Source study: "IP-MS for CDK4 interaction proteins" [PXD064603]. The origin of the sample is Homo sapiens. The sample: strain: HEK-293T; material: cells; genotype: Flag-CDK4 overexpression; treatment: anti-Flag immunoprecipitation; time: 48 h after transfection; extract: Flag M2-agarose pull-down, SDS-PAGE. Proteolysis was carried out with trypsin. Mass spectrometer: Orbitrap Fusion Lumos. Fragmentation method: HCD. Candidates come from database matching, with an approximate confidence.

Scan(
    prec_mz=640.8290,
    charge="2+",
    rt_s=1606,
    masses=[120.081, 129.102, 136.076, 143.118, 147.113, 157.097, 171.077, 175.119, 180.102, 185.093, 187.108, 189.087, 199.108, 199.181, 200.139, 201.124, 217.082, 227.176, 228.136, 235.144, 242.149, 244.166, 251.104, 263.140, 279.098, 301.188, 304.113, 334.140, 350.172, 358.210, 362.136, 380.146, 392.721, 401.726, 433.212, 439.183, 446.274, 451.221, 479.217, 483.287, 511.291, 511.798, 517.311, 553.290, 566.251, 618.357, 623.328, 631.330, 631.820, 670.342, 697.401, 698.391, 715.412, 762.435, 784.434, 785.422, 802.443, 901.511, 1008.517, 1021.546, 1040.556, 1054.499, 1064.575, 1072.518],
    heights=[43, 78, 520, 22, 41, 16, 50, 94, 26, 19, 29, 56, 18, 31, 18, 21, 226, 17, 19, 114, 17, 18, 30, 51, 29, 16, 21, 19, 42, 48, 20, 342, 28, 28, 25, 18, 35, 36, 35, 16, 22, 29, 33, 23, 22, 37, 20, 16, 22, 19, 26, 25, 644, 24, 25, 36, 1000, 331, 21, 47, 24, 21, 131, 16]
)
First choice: TDYVSPTASALR
Conf.: very strong
Alternatives: none close
Error: +2.0 ppm; Explained intensity: 84%; Bond coverage: 8 of 11; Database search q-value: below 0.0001; Protein match: Uncharacterized protein KIAA1671 (KIAA1671, Q9BY89); Protein's organism: Homo sapiens; Measured neutral mass: 1279.643 Da
Annotated peaks: {"y8": 802.443, "y7": 715.412, "imm Y": 136.076, "b3": 380.146, "y9": 901.511, "b2": 217.082, "y10": 1064.575, "internal YV-CO": 235.144, "y1": 175.119, "a2": 189.087, "internal YV": 263.140, "y7++": 358.210, "internal YVS": 350.172, "y6": 618.357, "a4": 451.221, "y8-NH3": 785.422, "b4": 479.217, "y4": 446.274, "y5": 517.311, "internal DY-CO": 251.104, "internal DY": 279.098, "internal VS": 187.108, "y8-H2O++": 392.721, "y8++": 401.726, "y7-H2O": 697.401, "y8-H2O": 784.434, "y7-NH3": 698.391, "b5": 566.251, "precursor-H2O++": 631.820, "b3-H2O": 362.136, "internal SP": 185.093, "internal PT": 199.108, "internal SP-CO": 157.097}